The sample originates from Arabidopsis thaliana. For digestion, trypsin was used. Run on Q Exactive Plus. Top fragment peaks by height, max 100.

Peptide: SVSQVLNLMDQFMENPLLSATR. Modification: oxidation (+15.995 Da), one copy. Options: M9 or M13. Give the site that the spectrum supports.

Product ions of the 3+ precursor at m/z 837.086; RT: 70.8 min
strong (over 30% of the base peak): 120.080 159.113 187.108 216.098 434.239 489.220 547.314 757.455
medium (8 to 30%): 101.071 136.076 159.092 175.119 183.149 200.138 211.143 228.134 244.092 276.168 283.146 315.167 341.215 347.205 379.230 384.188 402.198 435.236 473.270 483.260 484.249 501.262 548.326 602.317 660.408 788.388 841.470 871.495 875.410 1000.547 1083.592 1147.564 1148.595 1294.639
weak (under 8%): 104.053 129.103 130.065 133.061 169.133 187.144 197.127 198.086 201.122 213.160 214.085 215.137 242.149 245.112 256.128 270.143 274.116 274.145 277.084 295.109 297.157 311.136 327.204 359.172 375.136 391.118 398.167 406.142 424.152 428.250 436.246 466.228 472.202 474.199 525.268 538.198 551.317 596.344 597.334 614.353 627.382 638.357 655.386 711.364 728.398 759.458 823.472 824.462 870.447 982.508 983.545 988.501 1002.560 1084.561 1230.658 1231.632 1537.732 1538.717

It sits on M13: SVSQVLNLMDQFM[Oxidation]ENPLLSATR. The observation of y10 at 1147.564, y11 at 1294.639 and y13 at 1537.732 is consistent with M13 and inconsistent with M9.

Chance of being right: 99%
Marked peaks: y1 at 175.119; y2 at 276.168; y3 at 347.205; y4 at 434.239; y5 at 547.314; y6 at 660.408; y7 at 757.455; y7++ at 379.230; y8 at 871.495; y8++ at 436.246; y9 at 1000.547; y10 at 1147.564; y11 at 1294.639; y13 at 1537.732; b2 at 187.108; b3 at 274.145; b4 at 402.198; b5 at 501.262; b6 at 614.353; b7 at 728.398; b8 at 841.470; b3-H2O at 256.128; b4-H2O at 384.188; b5-H2O at 483.260; b5-NH3 at 484.249; b6-H2O at 596.344; b6-NH3 at 597.334; b7-NH3 at 711.364; b8-H2O at 823.472; b8-NH3 at 824.462; a2 at 159.113; a5 at 473.270; int PL-CO at 183.149; int SQ-H2O at 198.086; int QV-CO at 200.138; int LS at 201.122; int PL at 211.143; int VL at 213.160; int SQ at 216.098; int QV at 228.134; int DQ at 244.092; int M[Oxidation]E at 277.084; int FM[Oxidation] at 295.109; int VSQ-H2O at 297.157; int VSQ at 315.167; int VLN at 327.204; int NLM at 359.172; int MDQ at 375.136; int FM[Oxidation]E-H2O at 406.142; int FM[Oxidation]E at 424.152; int SQVL at 428.250; int NLMD at 474.199; int DQFM[Oxidation] at 538.198; imm(Q) at 101.071; imm(M) at 104.053; imm(F) at 120.080